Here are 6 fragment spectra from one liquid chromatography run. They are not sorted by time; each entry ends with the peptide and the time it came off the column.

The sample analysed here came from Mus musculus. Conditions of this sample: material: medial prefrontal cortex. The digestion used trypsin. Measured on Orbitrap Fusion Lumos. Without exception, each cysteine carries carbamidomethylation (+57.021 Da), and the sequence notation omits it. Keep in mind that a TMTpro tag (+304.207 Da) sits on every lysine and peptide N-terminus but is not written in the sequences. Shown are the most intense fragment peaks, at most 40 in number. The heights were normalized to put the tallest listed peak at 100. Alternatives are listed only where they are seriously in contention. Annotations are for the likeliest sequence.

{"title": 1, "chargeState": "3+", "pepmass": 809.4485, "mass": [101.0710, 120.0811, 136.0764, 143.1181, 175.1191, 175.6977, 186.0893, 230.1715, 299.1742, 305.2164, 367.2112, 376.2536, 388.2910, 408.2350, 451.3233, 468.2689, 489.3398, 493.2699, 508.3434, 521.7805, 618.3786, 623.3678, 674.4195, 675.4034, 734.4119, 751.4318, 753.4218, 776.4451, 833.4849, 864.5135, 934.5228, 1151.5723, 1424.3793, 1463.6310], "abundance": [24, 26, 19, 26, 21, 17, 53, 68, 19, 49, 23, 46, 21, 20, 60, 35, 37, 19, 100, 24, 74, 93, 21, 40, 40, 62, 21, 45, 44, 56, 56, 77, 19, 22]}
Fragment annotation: imm(Q) = 101.0710; int GQ = 186.0893; int IGQ = 299.1742; whole tag = 305.2164; y4-H2O(2+) = 367.2112; b1 = 376.2536; y1 = 451.3233; b2 = 489.3398; y2 = 508.3434; b3 = 618.3786; y3 = 623.3678; b4 = 675.4034; y4-NH3 = 734.4119; y4 = 751.4318; b5 = 776.4451; b6 = 833.4849; y5 = 864.5135; b7 = 934.5228; b9 = 1151.5723
First choice: ALEGTGTCGIGQILQDGK
Assignment confidence: confident
tR = 46.5 min

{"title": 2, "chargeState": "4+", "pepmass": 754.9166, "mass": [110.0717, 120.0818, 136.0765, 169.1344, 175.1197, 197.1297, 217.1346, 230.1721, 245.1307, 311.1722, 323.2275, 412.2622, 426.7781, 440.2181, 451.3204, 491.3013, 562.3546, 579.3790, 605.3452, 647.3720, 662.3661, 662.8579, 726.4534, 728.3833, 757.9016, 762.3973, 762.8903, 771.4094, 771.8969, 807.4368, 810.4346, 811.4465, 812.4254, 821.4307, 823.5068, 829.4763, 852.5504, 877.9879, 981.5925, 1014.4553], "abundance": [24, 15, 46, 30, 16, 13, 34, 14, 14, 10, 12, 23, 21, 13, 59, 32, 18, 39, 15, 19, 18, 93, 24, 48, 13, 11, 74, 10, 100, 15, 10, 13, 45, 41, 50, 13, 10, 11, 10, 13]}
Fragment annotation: imm(F) = 120.0818; int PV-CO = 169.1344; int PV = 197.1297; int PF-CO = 217.1346; int PF = 245.1307; int PVGG = 311.1722; y4(2+) = 412.2622; b2(2+) = 426.7781; int PVGGE = 440.2181; y1 = 451.3204; b3(2+) = 491.3013; y2-NH3 = 562.3546; y2 = 579.3790; b5(2+) = 605.3452; b6(2+) = 662.8579; y3 = 726.4534; b7(2+) = 728.3833; b8-H2O(2+) = 762.8903; b8(2+) = 771.8969; b9-H2O(2+) = 812.4254; b9(2+) = 821.4307; y4 = 823.5068; b2 = 852.5504; b10(2+) = 877.9879; b3 = 981.5925
First choice: KDEPMDMSVIPVGGEPFQK
Assignment confidence: confident
tR = 45.5 min

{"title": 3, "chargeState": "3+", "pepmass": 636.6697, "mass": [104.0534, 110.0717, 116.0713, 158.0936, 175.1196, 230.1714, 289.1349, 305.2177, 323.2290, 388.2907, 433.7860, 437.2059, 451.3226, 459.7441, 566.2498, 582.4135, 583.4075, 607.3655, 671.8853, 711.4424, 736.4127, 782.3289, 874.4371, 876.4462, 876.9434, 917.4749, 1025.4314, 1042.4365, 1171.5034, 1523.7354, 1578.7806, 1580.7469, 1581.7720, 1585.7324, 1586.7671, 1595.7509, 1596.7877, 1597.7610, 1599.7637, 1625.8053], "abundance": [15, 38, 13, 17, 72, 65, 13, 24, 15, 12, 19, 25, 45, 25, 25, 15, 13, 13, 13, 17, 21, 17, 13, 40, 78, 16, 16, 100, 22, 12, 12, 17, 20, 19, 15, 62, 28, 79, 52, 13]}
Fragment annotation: imm(M) = 104.0534; y1-NH3 = 158.0936; y1 = 175.1196; y2-NH3 = 289.1349; whole tag = 305.2177; b2(2+) = 433.7860; y3 = 437.2059; y4 = 566.2498; b5(2+) = 607.3655; b6(2+) = 671.8853; b7(2+) = 736.4127; y6 = 782.3289; y8-NH3 = 1025.4314; y8 = 1042.4365; y9 = 1171.5034
First choice: KEPYSEEMMR
Assignment confidence: confident
tR = 28.2 min

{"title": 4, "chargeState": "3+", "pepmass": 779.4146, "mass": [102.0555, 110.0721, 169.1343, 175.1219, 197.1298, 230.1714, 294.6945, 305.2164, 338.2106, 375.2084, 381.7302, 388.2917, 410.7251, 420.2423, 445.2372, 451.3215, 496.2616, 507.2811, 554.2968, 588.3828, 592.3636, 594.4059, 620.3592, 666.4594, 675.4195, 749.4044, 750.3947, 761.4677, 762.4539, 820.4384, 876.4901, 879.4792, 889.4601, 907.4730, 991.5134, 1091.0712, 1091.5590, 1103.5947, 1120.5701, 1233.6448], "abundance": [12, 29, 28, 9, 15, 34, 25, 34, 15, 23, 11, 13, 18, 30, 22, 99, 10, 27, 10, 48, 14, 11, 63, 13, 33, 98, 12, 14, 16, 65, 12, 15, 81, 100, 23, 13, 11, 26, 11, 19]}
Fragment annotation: imm(E) = 102.0555; imm(H) = 110.0721; int PV-CO = 169.1343; int PV = 197.1298; y2(2+) = 294.6945; whole tag = 305.2164; y3(2+) = 338.2106; y4(2+) = 381.7302; b1 = 420.2423; y1 = 451.3215; y6(2+) = 496.2616; b2 = 507.2811; y2 = 588.3828; a3 = 592.3636; b3 = 620.3592; y3 = 675.4195; b4 = 749.4044; y11-NH3(2+) = 750.3947; y4 = 762.4539; b5 = 820.4384; y5 = 876.4901; a6 = 879.4792; b6-H2O = 889.4601; b6 = 907.4730; y6 = 991.5134; b8 = 1103.5947; y7 = 1120.5701; y8 = 1233.6448
First choice: DSLEASPVLEDNSSHK
Assignment confidence: confident
tR = 31.3 min

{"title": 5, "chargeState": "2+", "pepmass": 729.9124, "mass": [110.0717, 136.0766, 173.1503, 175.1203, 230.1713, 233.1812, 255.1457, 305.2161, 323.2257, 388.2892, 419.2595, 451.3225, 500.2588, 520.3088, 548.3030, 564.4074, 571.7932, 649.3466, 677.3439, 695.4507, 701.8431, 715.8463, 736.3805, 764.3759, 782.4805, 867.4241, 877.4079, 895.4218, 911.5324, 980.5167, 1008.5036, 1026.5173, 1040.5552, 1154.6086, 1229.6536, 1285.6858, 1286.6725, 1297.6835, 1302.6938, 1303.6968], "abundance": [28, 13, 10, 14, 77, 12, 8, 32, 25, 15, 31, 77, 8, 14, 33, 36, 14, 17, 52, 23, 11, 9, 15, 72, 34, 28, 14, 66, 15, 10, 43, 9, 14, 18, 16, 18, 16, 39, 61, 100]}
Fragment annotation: whole tag = 305.2161; b1 = 419.2595; y1 = 451.3225; a2 = 520.3088; b2 = 548.3030; y2 = 564.4074; a3 = 649.3466; b3 = 677.3439; y3 = 695.4507; a4 = 736.3805; b4 = 764.3759; y4 = 782.4805; a5 = 867.4241; b5-H2O = 877.4079; b5 = 895.4218; y5 = 911.5324; b6 = 1008.5036
First choice: NEESMLK
Assignment confidence: confident
tR = 30.6 min

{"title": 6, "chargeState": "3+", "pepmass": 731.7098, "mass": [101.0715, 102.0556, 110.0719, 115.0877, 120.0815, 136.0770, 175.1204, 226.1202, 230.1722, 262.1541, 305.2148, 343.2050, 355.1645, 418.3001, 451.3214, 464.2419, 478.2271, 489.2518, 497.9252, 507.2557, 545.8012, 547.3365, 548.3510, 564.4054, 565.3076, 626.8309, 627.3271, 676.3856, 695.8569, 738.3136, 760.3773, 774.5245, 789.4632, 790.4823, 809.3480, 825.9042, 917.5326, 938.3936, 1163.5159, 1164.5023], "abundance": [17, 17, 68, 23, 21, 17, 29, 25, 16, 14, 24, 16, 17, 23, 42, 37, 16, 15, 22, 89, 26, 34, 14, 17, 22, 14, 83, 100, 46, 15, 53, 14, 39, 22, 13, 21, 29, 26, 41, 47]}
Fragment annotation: imm(Q) = 101.0715; imm(E) = 102.0556; y1 = 175.1204; y2 = 262.1541; whole tag = 305.2148; int PQE = 355.1645; b1 = 418.3001; y4 = 478.2271; b2 = 547.3365; b3 = 676.3856; y6 = 738.3136; b4 = 789.4632; y7 = 809.3480; b5 = 917.5326; y8 = 938.3936; y10 = 1163.5159
First choice: LEELQLPQEAMESESR
Assignment confidence: confident
tR = 47.0 min